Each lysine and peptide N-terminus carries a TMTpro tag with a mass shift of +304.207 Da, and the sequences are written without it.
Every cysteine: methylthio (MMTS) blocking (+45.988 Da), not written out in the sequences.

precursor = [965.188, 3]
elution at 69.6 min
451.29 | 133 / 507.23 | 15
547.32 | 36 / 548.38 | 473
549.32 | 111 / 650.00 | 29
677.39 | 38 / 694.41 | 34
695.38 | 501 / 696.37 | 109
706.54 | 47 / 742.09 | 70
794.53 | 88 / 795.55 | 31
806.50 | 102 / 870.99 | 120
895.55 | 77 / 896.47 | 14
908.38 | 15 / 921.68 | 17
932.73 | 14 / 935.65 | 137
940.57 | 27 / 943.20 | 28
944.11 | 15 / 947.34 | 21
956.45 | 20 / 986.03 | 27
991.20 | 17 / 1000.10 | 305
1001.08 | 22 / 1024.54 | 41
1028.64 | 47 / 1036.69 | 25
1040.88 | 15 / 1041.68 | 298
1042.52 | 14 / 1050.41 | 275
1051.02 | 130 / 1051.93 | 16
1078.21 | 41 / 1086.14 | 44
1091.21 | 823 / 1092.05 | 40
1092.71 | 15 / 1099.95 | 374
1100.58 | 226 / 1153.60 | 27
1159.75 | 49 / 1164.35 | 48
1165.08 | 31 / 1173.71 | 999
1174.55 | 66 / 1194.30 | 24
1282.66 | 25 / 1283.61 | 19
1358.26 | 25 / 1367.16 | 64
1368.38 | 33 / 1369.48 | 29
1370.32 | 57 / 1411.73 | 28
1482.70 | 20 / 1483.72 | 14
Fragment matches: 451.29 [y1] | 548.38 [y2] | 695.38 [y3] | 794.53 [y4] | 895.55 [y5] | 1024.54 [y6] | 1153.60 [y7] | 1282.66 [y8] | 1194.30 [y15^2] | 507.23 [b2] | 650.00 [b6^2] | 806.50 [b9^2] | 870.99 [b10^2] | 935.65 [b11^2] | 1000.10 [b12^2] | 1050.41 [b13^2] | 1099.95 [b14^2] | 1173.71 [b15^2] | 677.39 [y3-H2O] | 1041.68 [b13-H2O^2] | 1091.21 [b14-H2O^2] | 549.32 [y2 iso1] | 696.37 [y3 iso1] | 795.55 [y4 iso1] | 896.47 [y5 iso1] | 1283.61 [y8 iso1]
Proposed peptides:
1. SDKTEEIAEEEETVFPK (confidence 0.99)
Modified residues: only the fixed ones
Formula: C109[13C]21H208N22[15N]6O44
Calculated mass: 2892.5426 Da
Matched intensity: 78%
Protein match: Nucleolar RNA helicase 2 (DDX21, Q9NR30)
Location: 38-54
Neutral mass: 2892.542 Da

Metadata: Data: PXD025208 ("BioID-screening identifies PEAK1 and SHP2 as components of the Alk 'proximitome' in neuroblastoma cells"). The sample was prepared from Homo sapiens. The study used BioID proximity labelling to identify proteins near the receptor tyrosine kinase ALK in neuroblastoma cells. Cells expressing inducible ALK-BirA* fusions were stimulated with ALKAL ligands with or without the ALK inhibitor lorlatinib. Biotinylated proteins were pulled down and quantified by TMT multiplexing. Conditions of this sample: strain: neuroblastoma cell line expressing inducible ALK-BirA*; material: cells; extract: streptavidin pull-down of biotinylated proteins. Digested with trypsin. Measured on Orbitrap Fusion Lumos (CID). Fragments were measured at unit resolution, so match them within 0.5 m/z.